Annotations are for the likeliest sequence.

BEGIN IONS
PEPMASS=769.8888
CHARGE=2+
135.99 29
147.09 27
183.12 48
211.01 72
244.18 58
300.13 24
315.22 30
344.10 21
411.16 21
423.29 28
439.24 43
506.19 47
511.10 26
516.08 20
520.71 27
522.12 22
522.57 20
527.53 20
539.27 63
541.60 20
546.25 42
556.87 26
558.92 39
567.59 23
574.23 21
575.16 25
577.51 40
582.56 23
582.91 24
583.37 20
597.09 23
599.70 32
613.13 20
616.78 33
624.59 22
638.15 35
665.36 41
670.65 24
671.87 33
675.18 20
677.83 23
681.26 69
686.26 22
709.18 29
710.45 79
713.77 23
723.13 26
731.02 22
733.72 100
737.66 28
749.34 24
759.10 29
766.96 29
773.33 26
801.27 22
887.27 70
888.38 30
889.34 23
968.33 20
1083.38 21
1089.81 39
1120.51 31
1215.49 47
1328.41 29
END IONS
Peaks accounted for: 147.09 [y1]; 244.18 [y2]; 315.22 [y3]; 558.92 [y5]; 773.33 [y7]; 887.27 [y8]; 1215.49 [y11]; 1328.41 [y12]; 211.01 [b2]; 439.24 [b4]; 968.33 [y9-H2O]; 1083.38 [y10-NH3]; 749.34 [b7-NH3]; 183.12 [a2]; 411.16 [a4]; 888.38 [y8+i]
Assignment: LPIDNVNVDEDAPK, high
Calculated mass: 1537.7624 Da | Share of listed intensity explained: 29% | Backbone bonds with an ion: 9 of 13 | Species: Trichodesmium erythraeum | Observed mass: 1537.763 Da

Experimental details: This sample is of Trichodesmium erythraeum IMS101 origin. The sample: strain: IMS101. Proteins were subjected to digestion with trypsin. Spectrometer: Orbitrap Fusion. Fragment m/z values are accurate only to about 0.5.